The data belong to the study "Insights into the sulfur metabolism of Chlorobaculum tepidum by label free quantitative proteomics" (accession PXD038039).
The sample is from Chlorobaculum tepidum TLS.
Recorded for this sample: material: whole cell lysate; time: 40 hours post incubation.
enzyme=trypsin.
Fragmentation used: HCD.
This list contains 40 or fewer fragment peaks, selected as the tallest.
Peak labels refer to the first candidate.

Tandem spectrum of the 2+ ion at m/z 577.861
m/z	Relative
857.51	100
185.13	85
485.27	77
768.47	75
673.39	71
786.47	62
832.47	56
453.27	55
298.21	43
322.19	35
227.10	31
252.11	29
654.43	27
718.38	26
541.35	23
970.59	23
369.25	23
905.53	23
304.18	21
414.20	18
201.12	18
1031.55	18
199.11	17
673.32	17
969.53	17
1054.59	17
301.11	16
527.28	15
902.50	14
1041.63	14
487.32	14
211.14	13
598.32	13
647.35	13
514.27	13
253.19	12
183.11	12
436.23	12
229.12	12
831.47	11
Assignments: {"857.51": "y8", "185.13": "b2", "673.39": "y6", "786.47": "y7", "298.21": "b3", "970.59": "y9", "369.25": "b4", "414.20": "LGEN internal", "301.11": "GEN internal", "1041.63": "y10", "487.32": "y4"}
Shortlist: {"LAIALGENIIK": "secure, 99%"}
PTMs: none
Monoisotopic mass: 1153.7071 Da
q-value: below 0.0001
Source protein: Penicillin-binding protein 1 (ponA, Q8KFZ4)
Protein positions: 100-110
Protein's organism: Chlorobaculum tepidum
Observed mass: 1153.707 Da
Stretches of unproven order: G6-E7, N8-K11
Apparently also in the isolation window: LDPEVFEAIANETKR [z=3] - b2 229.12, y5 647.35, y6 718.38, y7 831.47, y8 902.50, y9 1031.55